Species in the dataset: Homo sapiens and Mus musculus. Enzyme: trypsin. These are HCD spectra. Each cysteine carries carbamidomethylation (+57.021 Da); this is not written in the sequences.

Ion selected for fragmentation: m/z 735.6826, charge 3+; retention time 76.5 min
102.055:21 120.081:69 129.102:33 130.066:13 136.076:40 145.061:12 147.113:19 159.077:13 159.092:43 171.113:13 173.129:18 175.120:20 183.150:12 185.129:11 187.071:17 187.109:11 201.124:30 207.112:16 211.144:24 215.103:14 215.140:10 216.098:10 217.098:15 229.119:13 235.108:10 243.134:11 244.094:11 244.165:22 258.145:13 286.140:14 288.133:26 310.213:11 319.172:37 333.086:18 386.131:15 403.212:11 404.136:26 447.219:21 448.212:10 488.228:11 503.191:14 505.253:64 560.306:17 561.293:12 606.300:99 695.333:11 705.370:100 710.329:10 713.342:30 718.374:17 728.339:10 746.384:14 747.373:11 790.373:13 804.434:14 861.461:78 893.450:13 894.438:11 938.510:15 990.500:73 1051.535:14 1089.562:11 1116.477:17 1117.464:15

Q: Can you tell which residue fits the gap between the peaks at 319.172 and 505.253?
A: Subtraction gives 186.081, which matches the residue mass of tryptophan (W) (186.079).

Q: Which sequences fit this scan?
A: GDSGSPLVCGDAVEGVVTWGSR
Confidence: very high

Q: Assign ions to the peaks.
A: {"175.120": "y1", "319.172": "y3", "505.253": "y4", "606.300": "y5", "705.370": "y6", "804.434": "y7", "861.461": "y8", "990.500": "y9", "1089.562": "y10", "404.136": "b5", "713.342": "b8", "1116.477": "b12", "488.228": "y4-NH3", "386.131": "b5-H2O", "695.333": "b8-H2O", "145.061": "a2", "171.113": "internal-AV", "173.129": "internal-VT-CO", "183.150": "internal-PL-CO", "201.124": "internal-VT", "211.144": "internal-PL", "229.119": "internal-VE", "244.094": "internal-GDA", "286.140": "internal-DAV", "288.133": "internal-TW", "310.213": "internal-PLV", "333.086": "internal-CGD", "102.055": "E immonium", "159.092": "W immonium"}
Further peaks fit a co-eluting peptide: EGFGHLSPTGTTEFWLGNEK, 3+, precursor 736.35. Ions: y1 147.113, b2 187.071, y4 447.219, y5 560.306, b7 728.339, y6 746.384, y7 893.450